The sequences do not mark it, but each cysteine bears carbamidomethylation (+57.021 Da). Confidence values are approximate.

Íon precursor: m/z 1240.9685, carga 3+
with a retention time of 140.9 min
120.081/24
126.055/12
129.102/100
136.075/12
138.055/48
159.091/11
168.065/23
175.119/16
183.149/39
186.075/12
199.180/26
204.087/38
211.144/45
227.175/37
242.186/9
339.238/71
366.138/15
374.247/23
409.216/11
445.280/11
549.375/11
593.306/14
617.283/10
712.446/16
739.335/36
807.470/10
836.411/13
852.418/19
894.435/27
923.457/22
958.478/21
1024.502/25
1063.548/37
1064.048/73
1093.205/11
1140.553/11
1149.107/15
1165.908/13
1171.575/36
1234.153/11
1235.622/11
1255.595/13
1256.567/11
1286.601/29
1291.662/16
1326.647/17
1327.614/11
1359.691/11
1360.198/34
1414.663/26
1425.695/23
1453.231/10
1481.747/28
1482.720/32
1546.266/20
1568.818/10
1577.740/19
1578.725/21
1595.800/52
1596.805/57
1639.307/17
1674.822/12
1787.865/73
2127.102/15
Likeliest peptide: LLFAWEGWHDAVGIPLKPLYQDFTAISNEAYR
Estimated probability: 99%
Molecular formula: C177H254N42O47
Calculated mass: 3719.8777 Da
Precursor error: +1.6 ppm
Intensity explained: 66%
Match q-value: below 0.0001
Source protein: Angiotensin-converting enzyme (Ace, P09470)
Location: 190-221
Protein's organism: Mus musculus
Neutral mass: 3719.884 Da
Marked peaks: 1787.865 [y15], 1064.048 [y18^2 isotope], 339.238 [int(PLK)], 1596.805 [b14 isotope], 1595.800 [b14], 211.144 [int(IP)], 183.149 [int(IP-28)], 227.175 [b2], 1063.548 [y18^2], 1171.575 [y10], 739.335 [y6], 1360.198 [y24^2 isotope], 1482.720 [b13], 1286.601 [y11], 894.435 [y15^2], 1414.663 [y12], 199.180 [a2], 1024.502 [y9], 120.081 [Imm-F], 374.247 [b3], 1425.695 [b12], 923.457 [y8], 958.478 [y16^2], 1577.740 [y13], 852.418 [y7], 1326.647 [b11], 175.119 [y1], 1255.595 [b10], 136.075 [Imm-Y], 1674.822 [b15-18], 1359.691 [y24^2], 409.216 [y3], 159.091 [Imm-W], 1140.553 [b9], 445.280 [b4], 549.375 [int(PLKPL)], 242.186 [int(LK)]

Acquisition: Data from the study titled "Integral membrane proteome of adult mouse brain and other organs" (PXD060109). Biological source: Mus musculus. Experimental condition: genotype: wild type; material: lung; extract: integral membrane fraction (carbonate-extracted); time: adult. The digestion used trypsin.